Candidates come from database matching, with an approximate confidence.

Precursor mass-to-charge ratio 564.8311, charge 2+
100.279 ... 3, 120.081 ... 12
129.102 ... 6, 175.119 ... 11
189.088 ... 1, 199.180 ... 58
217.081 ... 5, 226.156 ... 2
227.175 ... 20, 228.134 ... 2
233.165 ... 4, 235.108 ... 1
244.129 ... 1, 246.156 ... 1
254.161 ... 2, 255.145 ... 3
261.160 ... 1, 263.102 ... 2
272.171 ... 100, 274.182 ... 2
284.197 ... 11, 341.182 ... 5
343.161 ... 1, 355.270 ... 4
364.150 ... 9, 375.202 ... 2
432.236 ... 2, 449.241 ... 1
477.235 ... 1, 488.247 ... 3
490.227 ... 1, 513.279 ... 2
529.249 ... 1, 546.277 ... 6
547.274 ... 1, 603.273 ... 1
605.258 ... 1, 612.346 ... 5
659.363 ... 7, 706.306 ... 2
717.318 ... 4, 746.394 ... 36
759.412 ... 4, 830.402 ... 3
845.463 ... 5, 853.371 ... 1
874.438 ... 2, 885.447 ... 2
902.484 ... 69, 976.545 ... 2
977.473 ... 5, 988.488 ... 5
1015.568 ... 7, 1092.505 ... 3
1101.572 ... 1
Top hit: LLGVSLNWAR
Chance of being right: 99%
Other possibilities: none in contention
Modifications: none
Chemical formula: C52H85N15O13
Precursor error: +2.2 ppm
Explained intensity: 52%
Bond coverage: 9 of 9
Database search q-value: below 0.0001
Organism: Akkermansia muciniphila
Neutral mass: 1127.648 Da
Order not fixed by the main ion series: none
Peak assignments: 175.119 -> y1; 246.156 -> y2; 432.236 -> y3; 546.277 -> y4; 659.363 -> y5; 746.394 -> y6; 845.463 -> y7; 902.484 -> y8; 1015.568 -> y9; 227.175 -> b2; 284.197 -> b3; 529.249 -> y4-NH3; 199.180 -> a2; 228.134 -> int LN; 244.129 -> int GVS
Probable co-eluting peptide: LLTDFINDFPKDPR, charge 3, m/z 564.30; its peaks: 272.171 -> y2; 612.346 -> y5; 759.412 -> y6; 874.438 -> y7; 988.488 -> y8; 1101.572 -> y9

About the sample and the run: The sample derives from Akkermansia muciniphila ATCC BAA-835. Sample conditions: strain: MucT (ATCC BAA-835); material: cells; medium: basal medium; treatment: vehicle control; time: 21 h. Cleavage enzyme: trypsin. The mass spectrometer used was Orbitrap Exploris 480, with HCD as the fragmentation method.